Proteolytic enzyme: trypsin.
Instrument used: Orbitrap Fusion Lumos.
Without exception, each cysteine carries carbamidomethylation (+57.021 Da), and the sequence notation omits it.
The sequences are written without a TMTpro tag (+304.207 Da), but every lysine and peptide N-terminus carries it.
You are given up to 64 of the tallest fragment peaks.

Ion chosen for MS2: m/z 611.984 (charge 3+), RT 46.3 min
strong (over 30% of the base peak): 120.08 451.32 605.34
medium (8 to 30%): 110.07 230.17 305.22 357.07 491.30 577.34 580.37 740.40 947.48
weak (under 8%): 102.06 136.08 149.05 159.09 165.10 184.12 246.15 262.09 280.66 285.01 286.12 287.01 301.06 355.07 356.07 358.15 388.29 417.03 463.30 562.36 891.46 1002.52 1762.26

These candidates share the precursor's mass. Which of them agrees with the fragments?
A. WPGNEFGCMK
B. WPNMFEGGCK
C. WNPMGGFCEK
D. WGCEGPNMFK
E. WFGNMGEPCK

Candidate C, WNPMGGFCEK.

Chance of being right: 99%
Fragment annotation:
451.32  y1
580.37  y2
740.40  y3
491.30  b1
605.34  b2
947.48  b6
562.36  y2-H2O
463.30  a1
577.34  a2
286.12  PMG internal
102.06  imm E
120.08  imm F
159.09  imm W
305.22  tag ion